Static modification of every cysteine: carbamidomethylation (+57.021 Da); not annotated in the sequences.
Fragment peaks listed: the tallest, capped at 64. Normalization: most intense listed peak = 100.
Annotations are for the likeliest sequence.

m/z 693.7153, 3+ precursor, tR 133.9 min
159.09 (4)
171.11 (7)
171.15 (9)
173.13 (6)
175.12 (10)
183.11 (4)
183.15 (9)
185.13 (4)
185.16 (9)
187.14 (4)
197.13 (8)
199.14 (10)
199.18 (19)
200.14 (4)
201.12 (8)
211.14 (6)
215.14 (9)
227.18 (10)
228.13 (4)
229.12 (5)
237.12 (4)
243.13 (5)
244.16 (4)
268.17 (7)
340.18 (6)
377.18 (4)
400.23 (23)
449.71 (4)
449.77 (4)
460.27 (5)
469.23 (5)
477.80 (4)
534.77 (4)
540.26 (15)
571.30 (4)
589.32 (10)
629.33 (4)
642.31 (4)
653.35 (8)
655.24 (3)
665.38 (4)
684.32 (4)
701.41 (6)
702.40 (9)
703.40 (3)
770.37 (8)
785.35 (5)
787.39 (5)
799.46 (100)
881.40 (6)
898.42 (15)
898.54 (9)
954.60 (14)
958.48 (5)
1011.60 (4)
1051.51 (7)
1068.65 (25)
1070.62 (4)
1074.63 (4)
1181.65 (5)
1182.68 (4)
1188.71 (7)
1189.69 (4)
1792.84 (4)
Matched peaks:
y7+: 799.46
y10+: 1068.65
y7++: 400.23
a2+: 199.18
int PIEEA: 540.26
b8+: 898.42
b2+: 227.18
y5+: 589.32
int PI-CO: 183.15
y6+: 702.40
int IE-CO: 215.14
int PIEEAL: 653.35
int ID-CO: 201.12
b7+: 770.37
int VP: 197.13
int IG: 171.11
b10-NH3+: 1051.51
b8-NH3+: 881.40
int PI: 211.14
int PIE: 340.18
int ID: 229.12
y4+: 460.27
int IE: 243.13
b6+: 642.31
y9+: 1011.60
y5-H2O+: 571.30
int AL: 185.13
y8++: 449.77
Candidate: LIDENGQQIGIVPIEEALK
Posterior probability: 99%
PTMs: none
Molecular formula: C92H155N23O31
Calculated monoisotopic mass: 2078.1259 Da
Cleavages seen: 11 of 18
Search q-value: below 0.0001
Protein match: Translation initiation factor IF-3 (infC, O67653)
Residues: 20-38
Neutral mass: 2078.124 Da
Order not shown by the fragments: D3-G6, E16-K19

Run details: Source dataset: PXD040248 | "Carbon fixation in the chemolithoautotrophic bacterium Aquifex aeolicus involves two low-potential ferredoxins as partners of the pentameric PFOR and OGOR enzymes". Sample origin: Aquifex aeolicus. The sample: strain: VF5; material: cells; medium: SME mineral medium with thiosulfate under H2/CO2; time: late exponential phase; extract: total protein extract (5% SDS), S-Trap digestion. Enzyme used for proteolysis: trypsin. MS2 spectra: HCD, acquired on Q Exactive.